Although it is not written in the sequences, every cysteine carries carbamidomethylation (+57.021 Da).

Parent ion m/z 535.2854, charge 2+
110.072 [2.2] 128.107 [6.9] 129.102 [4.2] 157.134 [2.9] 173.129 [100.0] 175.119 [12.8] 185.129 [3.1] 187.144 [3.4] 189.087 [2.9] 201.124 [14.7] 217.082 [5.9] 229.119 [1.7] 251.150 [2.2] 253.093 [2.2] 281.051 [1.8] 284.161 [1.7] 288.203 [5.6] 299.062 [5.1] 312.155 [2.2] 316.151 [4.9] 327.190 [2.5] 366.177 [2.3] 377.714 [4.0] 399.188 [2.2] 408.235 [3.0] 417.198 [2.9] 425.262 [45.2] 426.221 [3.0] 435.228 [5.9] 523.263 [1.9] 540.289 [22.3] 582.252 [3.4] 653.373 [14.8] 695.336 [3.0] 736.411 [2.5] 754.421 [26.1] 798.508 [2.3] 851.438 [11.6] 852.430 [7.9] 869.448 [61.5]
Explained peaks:
y1: 175.119
y2: 288.203
y3: 425.262
y4: 540.289
y5: 653.373
y5++: 327.190
y6: 754.421
y6++: 377.714
y7: 869.448
y7++: 435.228
b2: 201.124
b3: 316.151
b4: 417.198
y3-NH3: 408.235
y4-NH3: 523.263
y6-H2O: 736.411
y7-H2O: 851.438
y7-H2O++: 426.221
b4-H2O: 399.188
a2: 173.129
internal-DT-CO: 189.087
internal-DT: 217.082
internal-ID: 229.119
internal-HI: 251.150
internal-DH: 253.093
internal-LDH: 366.177
immonium H: 110.072
Candidate sequences:
#1 SIDTLDHIR [99%]
Modified residues: none | Explained intensity: 88% | Residues whose order the peaks leave open: S1-I2

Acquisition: Source species: Homo sapiens. Method used for fragmentation: HCD.